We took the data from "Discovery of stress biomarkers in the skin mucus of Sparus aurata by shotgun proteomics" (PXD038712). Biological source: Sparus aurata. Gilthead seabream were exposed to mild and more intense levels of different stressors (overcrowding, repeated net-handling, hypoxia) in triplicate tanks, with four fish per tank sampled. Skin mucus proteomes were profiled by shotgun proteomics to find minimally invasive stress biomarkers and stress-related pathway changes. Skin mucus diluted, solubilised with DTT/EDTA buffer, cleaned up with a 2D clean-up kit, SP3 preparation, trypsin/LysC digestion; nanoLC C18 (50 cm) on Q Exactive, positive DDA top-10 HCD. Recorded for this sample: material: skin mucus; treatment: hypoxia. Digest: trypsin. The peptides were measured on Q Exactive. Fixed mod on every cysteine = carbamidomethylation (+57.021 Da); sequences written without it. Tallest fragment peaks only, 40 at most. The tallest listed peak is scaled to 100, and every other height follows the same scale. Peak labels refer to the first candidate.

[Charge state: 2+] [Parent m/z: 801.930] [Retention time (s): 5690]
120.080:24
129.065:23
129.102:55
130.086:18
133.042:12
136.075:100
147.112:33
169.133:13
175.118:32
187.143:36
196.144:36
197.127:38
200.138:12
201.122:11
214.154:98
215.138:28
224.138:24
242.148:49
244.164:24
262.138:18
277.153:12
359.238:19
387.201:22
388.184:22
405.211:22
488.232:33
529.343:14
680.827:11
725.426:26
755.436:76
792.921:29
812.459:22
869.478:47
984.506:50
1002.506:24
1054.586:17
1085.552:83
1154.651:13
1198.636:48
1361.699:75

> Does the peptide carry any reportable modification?
No reportable modification.

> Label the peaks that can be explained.
175.12 y1+, 359.24 y3+, 529.34 y5+, 755.44 y7+, 869.48 y8+, 984.51 y9+, 1085.55 y10+, 1198.64 y11+, 1361.70 y12+, 242.15 b2+, 405.21 b3+, 224.14 b2-H2O+, 387.20 b3-H2O+, 388.18 b3-NH3+, 214.15 a2+, 792.92 parent-H2O++, 187.14 internal-LT-CO, 197.13 internal-LT-H2O, 215.14 internal-LT, 277.15 internal-IY, 136.08 immonium Y

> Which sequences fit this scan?
QIYLTDNPEAVAIR (confidence 0.99)

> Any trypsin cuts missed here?
It has none.